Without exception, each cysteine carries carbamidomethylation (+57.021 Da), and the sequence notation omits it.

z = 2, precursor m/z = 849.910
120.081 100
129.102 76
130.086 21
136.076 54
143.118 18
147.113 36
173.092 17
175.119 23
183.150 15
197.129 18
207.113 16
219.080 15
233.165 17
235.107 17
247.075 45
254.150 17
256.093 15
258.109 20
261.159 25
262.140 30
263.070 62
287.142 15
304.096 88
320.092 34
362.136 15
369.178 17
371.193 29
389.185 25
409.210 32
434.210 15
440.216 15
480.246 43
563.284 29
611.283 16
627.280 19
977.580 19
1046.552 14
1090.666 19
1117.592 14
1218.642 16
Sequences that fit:
- MDGLTALEQIM[+15.9949]AFDK	more likely than not
- M[+15.9949]DGLTALEQIMAFDK	less likely
These differ only in where the modification sits.
Protein match: Chemotaxis protein CheY (cheY, F7IVK6); Species: Treponema denticola; Neutral mass: 1697.805 Da
Peak labels (best match):
* 147.113 = y1
* 262.140 = y2
* 409.210 = y3
* 480.246 = y4
* 627.280 = y5
* 247.075 = b2
* 304.096 = b3
* 129.102 = y1-18
* 130.086 = y1-17
* 563.284 = y5-64
* 1046.552 = y9-64
* 1117.592 = y10-64
* 1218.642 = y11-64
* 219.080 = a2
* 371.193 = LEQ internal
* 389.185 = QIM[+15.9949] internal
* 120.081 = immonium F

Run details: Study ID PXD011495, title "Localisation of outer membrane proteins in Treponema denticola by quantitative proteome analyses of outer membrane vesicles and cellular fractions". The sample was sourced from Treponema denticola ATCC 35405. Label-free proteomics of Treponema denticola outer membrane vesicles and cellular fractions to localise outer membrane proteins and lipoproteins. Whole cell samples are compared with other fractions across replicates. Sample details: strain: ATCC 35405. Enzyme: trypsin. The instrument was Q Exactive, and the fragmentation method was HCD.